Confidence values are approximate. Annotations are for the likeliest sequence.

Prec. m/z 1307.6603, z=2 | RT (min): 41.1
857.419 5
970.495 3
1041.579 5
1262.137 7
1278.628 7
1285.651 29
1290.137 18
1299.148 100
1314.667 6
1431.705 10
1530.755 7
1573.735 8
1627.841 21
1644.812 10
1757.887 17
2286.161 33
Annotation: y9 (1041.579) | y12 (1431.705) | y13 (1530.755) | y14 (1644.812) | y15 (1757.887) | y20 (2286.161) | b8 (857.419) | b9 (970.495) | b14 (1573.735) | precursor-NH3(2+) (1299.148)
Best match: GRDTLGQEINVTC(cam)EVQQLLGNNR (prob. 0.90)
Elemental formula: C106H180N36O39S
Matched intensity: 69%
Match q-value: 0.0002
Precursor neutral mass: 2613.306 Da
Order not fixed by the main ion series: G1-D3, T4-E8, T12-E14, V15-R23

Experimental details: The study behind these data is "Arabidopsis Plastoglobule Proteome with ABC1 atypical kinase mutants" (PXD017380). The specimen is from Arabidopsis thaliana. Recorded for this sample: strain: Col-0; time: 2.5 weeks growth; medium: soil, 16 hour photoperiod. enzyme=trypsin. MS used: Q Exactive.